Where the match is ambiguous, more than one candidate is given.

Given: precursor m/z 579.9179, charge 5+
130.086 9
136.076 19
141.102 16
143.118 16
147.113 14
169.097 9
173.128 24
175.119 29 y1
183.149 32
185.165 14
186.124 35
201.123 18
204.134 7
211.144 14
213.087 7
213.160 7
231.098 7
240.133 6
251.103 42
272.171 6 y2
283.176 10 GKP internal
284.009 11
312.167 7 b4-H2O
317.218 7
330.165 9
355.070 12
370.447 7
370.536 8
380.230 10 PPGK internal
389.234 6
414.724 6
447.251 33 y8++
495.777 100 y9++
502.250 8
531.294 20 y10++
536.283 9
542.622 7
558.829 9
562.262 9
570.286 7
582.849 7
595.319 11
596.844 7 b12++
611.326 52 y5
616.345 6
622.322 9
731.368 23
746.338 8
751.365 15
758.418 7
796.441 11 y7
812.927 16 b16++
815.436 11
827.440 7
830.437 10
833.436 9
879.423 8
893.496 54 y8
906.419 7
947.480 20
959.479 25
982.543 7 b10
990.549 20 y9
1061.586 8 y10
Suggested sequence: GSGKPSRPSKPIVAM[Oxidation]DPIAPPGKPQNPR
Assignment confidence: probable, 90%
Next best: none
Chemical formula: C126H211N39O37S
Calculated monoisotopic mass: 2894.5549 Da
Matched intensity: 40%
Source protein: Titin (TTN, Q8WZ42)

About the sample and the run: Sample from Homo sapiens. The sample: clinical group: histologically normal; time: fetal; material: heart; extract: SDS-PAGE gel protein fractionation; method: gel fractionation, LTQ Orbitrap Velos; fraction: 02. Digested with trypsin. Fragmentation: HCD.